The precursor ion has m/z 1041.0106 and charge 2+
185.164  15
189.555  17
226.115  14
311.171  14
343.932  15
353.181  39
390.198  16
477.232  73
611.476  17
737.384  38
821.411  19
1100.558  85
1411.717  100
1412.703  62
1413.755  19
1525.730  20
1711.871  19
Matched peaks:
353.18 b3-18
390.20 y3
477.23 y4
737.38 y6
1100.56 y9
1411.72 y12
1525.73 y13
Candidate: ELQANNPDVSYLFLSAD(+57.02)K 0.40

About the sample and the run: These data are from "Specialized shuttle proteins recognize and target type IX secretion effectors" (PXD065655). Sample species: Flavobacterium johnsoniae. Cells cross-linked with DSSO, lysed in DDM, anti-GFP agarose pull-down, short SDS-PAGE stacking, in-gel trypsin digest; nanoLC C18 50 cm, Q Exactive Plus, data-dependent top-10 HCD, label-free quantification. Recorded for this sample: strain: CJ1827 (streptomycin-resistant derivative of ATCC 17061); material: cell lysate; medium: Casitone Yeast Extract (CYE); extract: anti-GFP co-immunoprecipitation after DSSO cross-linking. Protease used: trypsin. What were the spectra measured on? Q Exactive Plus. These are deconvoluted peaks, so an ion of higher charge, the precursor included, can appear at its 1+ m/z.